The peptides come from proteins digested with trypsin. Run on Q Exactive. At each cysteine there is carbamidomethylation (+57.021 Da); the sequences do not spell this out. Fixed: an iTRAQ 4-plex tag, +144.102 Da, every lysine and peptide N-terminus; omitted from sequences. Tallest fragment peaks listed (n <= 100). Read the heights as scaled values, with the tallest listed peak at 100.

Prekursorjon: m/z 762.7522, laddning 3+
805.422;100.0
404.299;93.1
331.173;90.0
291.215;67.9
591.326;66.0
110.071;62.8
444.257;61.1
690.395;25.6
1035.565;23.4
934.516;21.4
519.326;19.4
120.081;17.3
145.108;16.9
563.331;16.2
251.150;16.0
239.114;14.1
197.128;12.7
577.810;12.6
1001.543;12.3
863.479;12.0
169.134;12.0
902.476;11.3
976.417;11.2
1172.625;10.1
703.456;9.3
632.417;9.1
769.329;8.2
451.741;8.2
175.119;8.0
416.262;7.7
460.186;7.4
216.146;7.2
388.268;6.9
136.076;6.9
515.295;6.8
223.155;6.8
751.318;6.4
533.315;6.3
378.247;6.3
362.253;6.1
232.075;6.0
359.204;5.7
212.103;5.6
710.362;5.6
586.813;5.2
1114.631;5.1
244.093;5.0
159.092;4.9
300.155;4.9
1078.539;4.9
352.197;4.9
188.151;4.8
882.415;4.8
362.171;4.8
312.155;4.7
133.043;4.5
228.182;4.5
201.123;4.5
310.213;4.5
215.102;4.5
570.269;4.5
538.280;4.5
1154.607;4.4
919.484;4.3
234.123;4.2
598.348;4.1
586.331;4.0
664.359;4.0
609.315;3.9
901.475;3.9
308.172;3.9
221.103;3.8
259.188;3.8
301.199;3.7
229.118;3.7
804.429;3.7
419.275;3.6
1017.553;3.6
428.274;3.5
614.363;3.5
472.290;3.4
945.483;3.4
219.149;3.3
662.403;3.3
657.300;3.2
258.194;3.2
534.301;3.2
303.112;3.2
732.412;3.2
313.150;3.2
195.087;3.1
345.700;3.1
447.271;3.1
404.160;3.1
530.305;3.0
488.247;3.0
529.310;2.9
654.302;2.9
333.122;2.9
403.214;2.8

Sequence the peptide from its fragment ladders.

The precursor ion at m/z 762.7522 carries charge 3+, so its neutral mass is 2285.235 Da.

y series | from C-terminus | start H2O + H+ (19.018):
y1 291.215: +272.197 = K(+144.10)
y2 404.299: +113.084 = L/I
y3 519.326: +115.027 = D
y4 632.417: +113.091 = L/I
y6 863.479: +231.062 = a mass that would fit A + C(+57.02)
y7 934.516: +71.037 = A
y8 1035.565: +101.049 = T
y9 1172.625: +137.060 = H
MH+ exceeds the last y ion by 1113.62, corresponding to a gap (residues unknown)

Reading from the N-terminal end, the b series starts at a proton (1.007):
b1 216.146: +215.139 = A with the terminal +144.10
b2 331.173: +115.027 = D
b3 444.257: +113.084 = L/I
b4 591.326: +147.069 = F
b5 690.395: +99.069 = V
b6 805.422: +115.027 = D
b7 902.476: +97.054 = P
b8 1001.543: +99.067 = V
b9 1114.631: +113.088 = L/I

Combined: ADLFVDPVLHTA[231.062 Da]LDLK. These steps give only the mass of each gap. L = Leu or Ile.

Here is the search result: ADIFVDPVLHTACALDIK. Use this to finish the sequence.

231.062: C[Carbamidomethyl]A, 231.068 by calculation
Total: 2285.233 Da calculated, 2285.235 Da from the precursor.

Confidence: 99%
Fragment annotation:
mz,ion
110.071,imm(H)
120.081,imm(F)
133.043,imm(C(cam))
145.108,tag ion
169.134,internal PV-CO
188.151,a1
197.128,internal PV
201.123,internal DI-CO
215.102,internal VD
216.146,b1
221.103,internal HT-H2O
223.155,internal LH-CO
229.118,internal DI
232.075,internal AC
239.114,internal HT
251.150,internal LH
291.215,y1
300.155,internal ALD
303.112,internal ACA
310.213,internal PVL
312.155,internal VDP
331.173,b2
333.122,internal TAC
352.197,internal LHT
362.171,internal FVD
404.160,internal TACA
404.299,y2
416.262,a3
444.257,b3
447.271,internal PVLH
460.186,internal CALD
519.326,y3
563.331,a4
577.810,y9-H2O(2+)
586.813,y9(2+)
591.326,b4
632.417,y4
662.403,a5
690.395,b5
732.412,y12-H2O(2+)
805.422,b6
863.479,y6
902.476,b7
934.516,y7
1001.543,b8
1017.553,y8-H2O
1035.565,y8
1114.631,b9
1154.607,y9-H2O
1172.625,y9